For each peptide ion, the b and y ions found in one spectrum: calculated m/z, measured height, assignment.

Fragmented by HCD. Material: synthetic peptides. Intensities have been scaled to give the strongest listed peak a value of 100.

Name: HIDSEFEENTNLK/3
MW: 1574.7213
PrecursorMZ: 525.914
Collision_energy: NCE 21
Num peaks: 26
147.113 10 y1
251.150 4 b2
260.197 4 y2
291.630 3 b5^2
295.169 3 y5^2
359.690 5 y6^2
365.164 7 b6^2
366.177 3 b3
374.240 5 y3
424.211 7 y7^2
429.685 13 b7^2
453.209 7 b4
475.287 11 y4
494.206 6 b8^2
497.746 22 y8^2
582.252 100 b5
589.330 39 y5
601.752 4 b10^2
715.315 4 b12^2
718.373 58 y6
729.320 55 b6
847.416 29 y7
858.363 21 b7
987.405 4 b8
994.484 4 y8
1101.448 1 b9

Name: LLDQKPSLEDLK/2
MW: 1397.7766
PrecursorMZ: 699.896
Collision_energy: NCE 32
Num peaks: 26
147.113 22 y1
227.175 28 b2
260.197 40 y2
342.202 17 b3
375.224 10 y3
401.221 1 y7^2
465.269 3 y8^2
470.261 10 b4
504.266 6 y4
529.298 4 y9^2
570.301 3 b10^2
586.812 15 y10^2
598.356 5 b5
617.350 4 y5
643.354 12 y11^2
695.409 1 b6
704.383 6 y6
782.441 1 b7
801.435 100 y7
929.530 17 y8
1024.567 1 b9
1057.589 4 y9
1139.594 11 b10
1172.616 16 y10
1252.678 2 b11
1285.700 1 y11

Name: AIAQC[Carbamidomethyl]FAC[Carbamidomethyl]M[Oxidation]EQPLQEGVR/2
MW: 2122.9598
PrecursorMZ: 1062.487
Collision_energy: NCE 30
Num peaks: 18
175.119 15 y1
185.128 25 b2
256.166 8 b3
331.209 27 y3
384.224 4 b4
460.251 23 y4
544.255 8 b5
588.310 21 y5
691.323 3 b6
701.394 4 y6
762.360 3 b7
798.447 100 y7
926.505 20 y8
1055.548 19 y9
1202.583 12 y10
1362.614 12 y11
1433.651 13 y12
1580.720 8 y13

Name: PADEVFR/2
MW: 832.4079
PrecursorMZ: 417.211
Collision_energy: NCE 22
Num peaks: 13
169.097 30 b2
175.119 5 y1
284.124 11 b3
322.187 6 y2
333.166 1 y5^2
368.685 1 y6^2
413.167 8 b4
421.256 13 y3
512.235 3 b5
550.298 18 y4
659.304 1 b6
665.325 100 y5
736.362 97 y6